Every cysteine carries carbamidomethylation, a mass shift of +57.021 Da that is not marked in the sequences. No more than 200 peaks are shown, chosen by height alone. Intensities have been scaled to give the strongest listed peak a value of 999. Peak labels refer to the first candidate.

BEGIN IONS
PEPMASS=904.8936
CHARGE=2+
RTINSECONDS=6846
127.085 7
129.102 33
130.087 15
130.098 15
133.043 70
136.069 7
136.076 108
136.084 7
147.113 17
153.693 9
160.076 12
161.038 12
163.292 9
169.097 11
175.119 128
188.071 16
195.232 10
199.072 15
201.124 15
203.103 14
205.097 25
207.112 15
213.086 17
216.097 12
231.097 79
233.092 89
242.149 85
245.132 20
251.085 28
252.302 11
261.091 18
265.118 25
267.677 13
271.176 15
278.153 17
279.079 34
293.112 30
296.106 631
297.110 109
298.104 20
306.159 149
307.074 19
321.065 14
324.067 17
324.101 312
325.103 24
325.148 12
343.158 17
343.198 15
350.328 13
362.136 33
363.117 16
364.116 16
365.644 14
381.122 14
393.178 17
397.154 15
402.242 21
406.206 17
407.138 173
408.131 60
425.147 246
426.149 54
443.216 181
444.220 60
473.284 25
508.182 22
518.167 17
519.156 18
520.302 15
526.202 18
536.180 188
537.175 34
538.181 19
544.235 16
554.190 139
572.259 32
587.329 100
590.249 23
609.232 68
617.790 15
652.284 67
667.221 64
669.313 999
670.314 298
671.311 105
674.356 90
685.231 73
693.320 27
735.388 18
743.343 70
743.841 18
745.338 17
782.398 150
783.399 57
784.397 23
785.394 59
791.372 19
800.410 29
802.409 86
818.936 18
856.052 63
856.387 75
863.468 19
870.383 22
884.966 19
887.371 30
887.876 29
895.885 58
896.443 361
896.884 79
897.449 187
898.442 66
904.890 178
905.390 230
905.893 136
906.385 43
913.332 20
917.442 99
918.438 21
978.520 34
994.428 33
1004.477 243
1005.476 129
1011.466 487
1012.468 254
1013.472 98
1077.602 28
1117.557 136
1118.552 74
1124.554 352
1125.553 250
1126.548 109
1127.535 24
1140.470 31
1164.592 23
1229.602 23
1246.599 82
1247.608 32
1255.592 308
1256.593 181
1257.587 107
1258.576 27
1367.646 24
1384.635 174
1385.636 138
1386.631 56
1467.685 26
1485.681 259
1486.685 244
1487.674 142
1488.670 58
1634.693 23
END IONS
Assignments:
- a1, 133.04
- imm. Y, 136.08
- y1, 175.12
- internal TE-CO, 203.10
- internal TE-H2O, 213.09
- internal TE, 231.10
- internal ML, 245.13
- internal EM, 261.09
- internal YT, 265.12
- a2, 296.11
- a2 M+1, 297.11
- y2, 306.16
- b2, 324.10
- b2 M+1, 325.10
- internal LDN, 343.16
- internal TEM, 362.14
- a3, 397.15
- b3-H2O, 407.14
- b3, 425.15
- b3 M+1, 426.15
- y3, 443.22
- y3 M+1, 444.22
- b4-H2O, 536.18
- b4, 554.19
- y4, 572.26
- y5-NH3, 652.28
- b5-H2O, 667.22
- y5, 669.31
- y5 M+1, 670.31
- y5 M+2, 671.31
- b5, 685.23
- y12^2, 743.34
- y12^2 M+1, 743.84
- y6, 782.40
- y6 M+1, 783.40
- y6 M+2, 784.40
- precursor-H2O^2, 895.89
- y7, 896.44
- y7 M+1, 897.45
- precursor^2, 904.89
- precursor^2 M+1, 905.39
- precursor^2 M+2, 905.89
- y8, 1011.47
- y8 M+1, 1012.47
- y8 M+2, 1013.47
- y9, 1124.55
- y9 M+1, 1125.55
- y9 M+2, 1126.55
- b9, 1140.47
- y10, 1255.59
- y10 M+1, 1256.59
- y10 M+2, 1257.59
- y11, 1384.64
- y11 M+1, 1385.64
- y11 M+2, 1386.63
- y12, 1485.68
- y12 M+1, 1486.69
Shortlist:
#1 CYTEMLDNLPEHMR	near certain, 99%
Mods: only the fixed ones
Chemical formula: C75H117N21O25S3
Monoisotopic mass: 1807.7692 Da
Intensity explained: 73%
Measured neutral mass: 1807.773 Da
Order not shown by the fragments: C1-Y2
Likely interfering peptide: EEIHKDLLVTGAYEISDQSGGAGGLR/3 at m/z 905.79, with y4 402.24, y5 473.28, y7 587.33, y8 674.36, y10 917.44, b8 978.52, y11 1004.48, y12 1117.56, y13 1246.60

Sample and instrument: Species of origin: Homo sapiens. Sample details: strain: LoVo. Cleaved with trypsin. Tandem mass spectra were obtained by HCD.